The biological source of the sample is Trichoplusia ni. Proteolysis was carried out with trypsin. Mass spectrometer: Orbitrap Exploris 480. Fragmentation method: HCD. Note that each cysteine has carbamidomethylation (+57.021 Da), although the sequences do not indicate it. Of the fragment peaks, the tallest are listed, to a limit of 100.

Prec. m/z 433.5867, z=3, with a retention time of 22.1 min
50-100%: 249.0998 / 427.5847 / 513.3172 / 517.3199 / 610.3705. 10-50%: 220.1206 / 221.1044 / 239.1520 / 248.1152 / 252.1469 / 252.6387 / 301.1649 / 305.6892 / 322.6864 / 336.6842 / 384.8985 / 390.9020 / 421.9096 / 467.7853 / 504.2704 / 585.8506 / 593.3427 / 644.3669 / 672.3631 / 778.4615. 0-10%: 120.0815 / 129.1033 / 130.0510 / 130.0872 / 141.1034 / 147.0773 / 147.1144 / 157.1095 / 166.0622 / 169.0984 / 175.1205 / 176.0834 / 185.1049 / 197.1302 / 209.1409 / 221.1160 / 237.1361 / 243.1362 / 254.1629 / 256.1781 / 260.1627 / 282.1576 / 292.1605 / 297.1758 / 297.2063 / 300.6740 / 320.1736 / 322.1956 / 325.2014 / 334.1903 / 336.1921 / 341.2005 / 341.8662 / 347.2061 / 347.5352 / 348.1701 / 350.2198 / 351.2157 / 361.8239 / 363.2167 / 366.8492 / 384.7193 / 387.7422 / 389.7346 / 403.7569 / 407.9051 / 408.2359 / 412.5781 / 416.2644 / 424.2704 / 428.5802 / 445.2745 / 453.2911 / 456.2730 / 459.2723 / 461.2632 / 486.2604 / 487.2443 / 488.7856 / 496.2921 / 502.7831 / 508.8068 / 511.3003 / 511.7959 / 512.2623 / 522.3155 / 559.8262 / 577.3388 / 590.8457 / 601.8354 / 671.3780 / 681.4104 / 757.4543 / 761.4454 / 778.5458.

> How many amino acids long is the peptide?
Residues: 11.

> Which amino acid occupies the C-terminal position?
That is glutamine (Q).

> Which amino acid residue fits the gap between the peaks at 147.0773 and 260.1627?
Between the peaks lies a gap of 113.0854, matching leucine or isoleucine (L/I), for which the residue mass is 113.0841.

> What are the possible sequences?
QHVRPAPPRLQ
Estimated probability: 99%

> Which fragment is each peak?
precursor-H2O+++ (427.5847), y9++ (517.3199), y5 (610.3705), y4 (513.3172), b2-NH3 (249.0998), b4-NH3++ (252.6387), y7 (778.4615), y8++ (467.7853), b4-NH3 (504.2704), y10++ (585.8506), b6-NH3 (672.3631), y10+++ (390.9020), b6-NH3++ (336.6842), b5-NH3++ (301.1649), y5++ (305.6892), b4-H2O++ (252.1469), b2-H2O (248.1152), y5-NH3 (593.3427), b6-H2O++ (336.1921), y1 (147.0773), y6 (681.4104), int(VR) (256.1781), b3-NH3 (348.1701), y9-NH3++ (508.8068), y8-NH3++ (459.2723), y4-NH3 (496.2921), int(PA) (169.0984), y1-NH3 (130.0510), int(RPA) (325.2014), int(HV) (237.1361), y2 (260.1627), b7-H2O++ (384.7193), int(PPR) (351.2157), y7++ (389.7346), int(PA-CO) (141.1034), int(VRPA) (424.2704), y10-NH3++ (577.3388), b6-H2O (671.3780), y3 (416.2644), int(RP) (254.1629), b5-H2O++ (300.6740), y2-NH3 (243.1362), y5-NH3++ (297.1758), int(HV-CO) (209.1409), b9-H2O++ (511.3003)